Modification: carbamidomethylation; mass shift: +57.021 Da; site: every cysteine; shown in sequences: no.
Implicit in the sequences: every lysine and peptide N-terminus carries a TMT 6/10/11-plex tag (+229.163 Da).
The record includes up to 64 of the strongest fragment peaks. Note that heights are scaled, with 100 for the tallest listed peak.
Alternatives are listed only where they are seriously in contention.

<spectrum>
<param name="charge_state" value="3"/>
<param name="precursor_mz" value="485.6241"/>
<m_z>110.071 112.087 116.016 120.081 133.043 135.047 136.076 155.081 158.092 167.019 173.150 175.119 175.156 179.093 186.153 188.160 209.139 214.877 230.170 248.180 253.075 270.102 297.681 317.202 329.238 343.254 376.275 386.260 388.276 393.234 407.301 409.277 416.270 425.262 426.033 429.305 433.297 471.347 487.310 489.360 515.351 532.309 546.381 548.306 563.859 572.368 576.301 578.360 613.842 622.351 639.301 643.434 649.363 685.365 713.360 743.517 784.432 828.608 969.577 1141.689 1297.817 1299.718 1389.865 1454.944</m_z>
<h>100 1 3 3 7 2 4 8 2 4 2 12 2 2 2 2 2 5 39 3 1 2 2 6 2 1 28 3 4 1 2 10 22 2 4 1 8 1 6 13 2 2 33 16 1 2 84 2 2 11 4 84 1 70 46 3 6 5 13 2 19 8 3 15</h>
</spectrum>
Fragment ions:
ion	m/z
y1	376.275
y2	489.360
y3	546.381
y4	643.434
b1	317.202
b2	416.270
b3	576.301
b4	713.360
y2-H2O	471.347
a2	388.276
a3	548.306
a4	685.365
int. PG	155.081
immonium H	110.071
immonium C(cam)	133.043
intact tag	230.170
Likeliest peptide: SVCHVPGLK 99%
Chemical formula: C59[13C]8H113N15[15N]2O16S
Monoisotopic mass: 1453.8481 Da
Precursor error: +1.6 ppm
Explained intensity: 74%
Bond coverage: 8 of 8
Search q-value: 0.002
Source protein: E3 ubiquitin-protein ligase TRIM21 (TRIM21, P19474)
Position in protein: 271-279
Order not shown by the fragments: none

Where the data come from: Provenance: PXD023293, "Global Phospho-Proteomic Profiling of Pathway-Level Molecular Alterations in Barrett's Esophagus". This one is from Homo sapiens. Recorded for this sample: material: esophageal biopsy; multiplexed: Barrett's esophagus, paired adjacent normal and non-Barrett's control biopsies. The enzyme used for digestion was trypsin. Tandem mass spectra were obtained on Q Exactive HF-X. Where isotope peaks gave a fragment's charge, it was converted to its singly charged m/z.